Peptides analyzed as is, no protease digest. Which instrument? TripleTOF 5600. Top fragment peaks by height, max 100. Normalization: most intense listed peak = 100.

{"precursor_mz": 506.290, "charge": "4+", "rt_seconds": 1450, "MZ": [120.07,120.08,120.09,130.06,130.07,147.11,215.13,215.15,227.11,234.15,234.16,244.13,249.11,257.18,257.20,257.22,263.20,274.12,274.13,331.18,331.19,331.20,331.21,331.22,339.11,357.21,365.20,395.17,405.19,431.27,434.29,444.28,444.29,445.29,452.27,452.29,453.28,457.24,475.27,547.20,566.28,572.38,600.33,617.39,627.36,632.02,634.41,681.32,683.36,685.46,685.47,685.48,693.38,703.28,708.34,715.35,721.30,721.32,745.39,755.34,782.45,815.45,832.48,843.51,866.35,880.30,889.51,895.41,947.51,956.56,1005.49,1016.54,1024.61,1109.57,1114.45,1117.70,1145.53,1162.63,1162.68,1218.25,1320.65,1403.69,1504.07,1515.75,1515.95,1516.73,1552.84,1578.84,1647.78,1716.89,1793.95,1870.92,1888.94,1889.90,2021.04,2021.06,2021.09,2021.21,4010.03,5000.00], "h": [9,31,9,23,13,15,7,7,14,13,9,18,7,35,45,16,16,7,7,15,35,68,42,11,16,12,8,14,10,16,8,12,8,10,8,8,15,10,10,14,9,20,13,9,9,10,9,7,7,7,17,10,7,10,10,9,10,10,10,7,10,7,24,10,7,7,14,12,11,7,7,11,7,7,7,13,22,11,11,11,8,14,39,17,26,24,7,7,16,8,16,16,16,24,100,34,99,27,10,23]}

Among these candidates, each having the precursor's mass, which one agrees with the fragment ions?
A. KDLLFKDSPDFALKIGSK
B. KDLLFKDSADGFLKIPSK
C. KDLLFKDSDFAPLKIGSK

KDLLFKDSADGFLKIPSK, candidate B.

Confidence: very strong, 99%
Matched peaks: y1 (147.11), y2 (234.15), y3 (331.20), y4 (444.28), y5 (572.38), y6 (685.46), y8++ (445.29), y11 (1162.63), y14 (1552.84), y17+++ (632.02), b2 (244.13), b3 (357.21), b5 (617.39), b8 (947.51), b14 (1578.84), b2-NH3 (227.11), b4-H2O (452.29), b4-NH3 (453.28), b5-NH3 (600.33), b12-NH3 (1320.65), Imm-F (120.08)